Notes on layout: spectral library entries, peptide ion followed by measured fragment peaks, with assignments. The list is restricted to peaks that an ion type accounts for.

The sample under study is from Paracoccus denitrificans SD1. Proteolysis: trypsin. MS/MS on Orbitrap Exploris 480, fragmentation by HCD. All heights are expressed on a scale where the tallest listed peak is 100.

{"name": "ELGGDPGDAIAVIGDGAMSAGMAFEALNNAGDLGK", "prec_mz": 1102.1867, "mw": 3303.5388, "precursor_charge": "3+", "Mz": [230.0769,270.1080,277.1178,317.2187,341.1449,343.1611,432.2438,472.1999,489.2658,525.2646,560.3073,674.3502,723.2944,741.3043,771.3619,788.3890,794.3292,812.3419,901.4730,907.4156,925.4249,955.4959,972.5117,978.4532,996.4616,1077.5215,1084.5360,1095.5322,1190.5775,1208.6110,1248.6241,1302.6218,1319.6613,1450.7018,1490.6974,1507.7253,1508.7196,1578.7552,1665.8011,1796.8259,1797.8356], "h": [26,20,6,30,16,21,8,18,46,22,33,35,17,16,14,85,16,29,56,14,65,7,79,17,43,17,8,100,8,51,80,8,72,23,7,56,62,19,27,8,13], "ann": ["internal GGD","internal GDP","internal FE","y3","internal PGDA","internal LGGD","y4","b5","y5","internal PGDAIA","y6","y7","b8-H2O","b8","y8-NH3","y8","b9-H2O","b9","y9","b10-H2O","b10","y10-NH3","y10","b11-H2O","b11","b12-H2O","y11-NH3","b12","y25²⁺","b13","y12","y13-NH3","y13","y14","b17-H2O","y15","b17","y16","y17","y18","b20"]}
Match probability: 0.99

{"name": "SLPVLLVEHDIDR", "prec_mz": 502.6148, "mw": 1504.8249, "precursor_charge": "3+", "Mz": [110.0717,173.1284,175.1190,201.1227,310.2128,328.1629,392.6831,403.2291,423.2947,435.9092,442.2164,498.7567,518.2604,555.3010,604.8347,653.3548,655.3187,784.3577,883.4276,996.5128,1109.6036], "h": [26,100,35,28,27,6,5,11,11,35,13,34,15,45,13,41,22,29,33,27,22], "ann": ["H immonium","a2","y1","b2","internal LPV","y5²⁺","y6²⁺","y3","internal LPVL","y11³⁺","y7²⁺","y8²⁺","y4","y9²⁺","y10²⁺","y11²⁺","y5","y6","y7","y8","y9"]}
Match probability: 0.99

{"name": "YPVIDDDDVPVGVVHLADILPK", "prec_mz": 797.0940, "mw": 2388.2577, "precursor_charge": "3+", "Mz": [169.1335,185.1648,197.1282,213.1599,226.1548,233.1283,244.1654,254.1498,261.1229,310.2120,346.0873,357.2491,360.1911,425.2395,445.2788,453.7712,461.1143,470.3328,473.2758,581.3533,656.3961,679.4141,728.9457,742.7387,769.4873,906.5416,933.3702,959.0078,959.5042,960.4784,1005.6117,1017.0173,1032.4496,1161.6981,1357.8226], "h": [22,18,21,12,17,23,100,13,36,11,6,7,24,7,7,10,15,14,11,7,10,32,7,13,11,22,14,10,12,20,15,7,27,13,38], "ann": ["internal PV-CO","internal VI-CO","internal PV","internal VI","y2-H2O","a2","y2","internal PVG","b2","internal PVI","internal DDD","y3","b3","internal PVID","a4","y8²⁺","internal DDDD","y4","b4","y11²⁺","y6","y13²⁺","y14²⁺","y21³⁺","y7","y8","b8","y18²⁺","y18²⁺ 13C","b18²⁺","y9","b19²⁺","b9","y11","y13"]}
Match probability: 0.99